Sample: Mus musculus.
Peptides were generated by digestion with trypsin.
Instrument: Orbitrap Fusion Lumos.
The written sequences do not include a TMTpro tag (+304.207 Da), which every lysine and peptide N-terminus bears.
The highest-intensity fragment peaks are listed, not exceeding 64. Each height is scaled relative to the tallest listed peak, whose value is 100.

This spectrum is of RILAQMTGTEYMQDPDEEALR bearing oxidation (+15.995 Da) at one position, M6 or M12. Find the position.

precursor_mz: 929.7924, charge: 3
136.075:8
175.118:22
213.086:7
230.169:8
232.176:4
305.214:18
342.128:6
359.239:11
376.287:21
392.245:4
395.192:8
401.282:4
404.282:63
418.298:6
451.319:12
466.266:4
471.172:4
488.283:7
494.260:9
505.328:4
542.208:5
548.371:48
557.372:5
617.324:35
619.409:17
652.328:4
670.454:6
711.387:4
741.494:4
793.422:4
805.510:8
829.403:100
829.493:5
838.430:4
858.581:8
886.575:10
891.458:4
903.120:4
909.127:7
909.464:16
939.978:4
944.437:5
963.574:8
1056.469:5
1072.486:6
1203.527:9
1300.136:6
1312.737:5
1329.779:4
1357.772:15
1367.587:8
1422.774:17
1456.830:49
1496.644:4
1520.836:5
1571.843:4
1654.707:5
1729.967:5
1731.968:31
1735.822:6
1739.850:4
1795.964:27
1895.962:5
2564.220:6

RILAQM(+15.99)TGTEYMQDPDEEALR, with M6 as the site. When tested against b10++ at 711.387 and y10 at 1203.527, the placement at M6 holds and the placement at M12 does not.

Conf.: fairly high, 95%
Fragment annotation:
136.08	immonium Y
175.12	y1
305.21	whole tag
342.13	PDE internal
359.24	y3
471.17	PDEE internal
488.28	y4
542.21	PDEEA internal
557.37	b2-NH3
617.32	y5
670.45	b3-NH3
711.39	b10++
741.49	b4-NH3
829.40	y7
858.58	a5
886.58	b5
944.44	y8
1072.49	y9
1203.53	y10
1357.77	b10-CH4SO
1520.84	b11-CH4SO